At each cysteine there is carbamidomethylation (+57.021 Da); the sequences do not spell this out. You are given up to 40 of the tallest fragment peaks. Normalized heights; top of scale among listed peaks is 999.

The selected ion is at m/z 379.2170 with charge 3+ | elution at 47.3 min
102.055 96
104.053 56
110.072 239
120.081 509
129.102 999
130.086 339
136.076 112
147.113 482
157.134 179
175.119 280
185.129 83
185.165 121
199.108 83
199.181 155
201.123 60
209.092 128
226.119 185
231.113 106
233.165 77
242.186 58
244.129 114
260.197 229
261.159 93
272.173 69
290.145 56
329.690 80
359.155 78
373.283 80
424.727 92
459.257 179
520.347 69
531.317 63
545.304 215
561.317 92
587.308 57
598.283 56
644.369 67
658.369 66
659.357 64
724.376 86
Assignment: DKDKEFLLK
Reliability: high, 99%
Lower-ranked matches: nothing close
Modified residues: none
Calculated mass: 1134.6285 Da
Precursor error: +0.6 ppm
Explained intensity: 53%
Ion assignments:
129.102: y1-H2O
120.081: immonium F
147.113: y1
130.086: y1-NH3
260.197: y2
226.119: b2-H2O
244.129: b2
102.055: immonium E
373.283: y3
359.155: b3
520.347: y4
242.186: y2-H2O
598.283: b5-H2O

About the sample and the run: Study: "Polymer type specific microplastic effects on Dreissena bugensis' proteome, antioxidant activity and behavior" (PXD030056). Sample: Dreissena rostriformis bugensis. The sample: material: digestive gland. Peptides were generated by digestion with trypsin. Analysis was carried out on Q Exactive HF-X.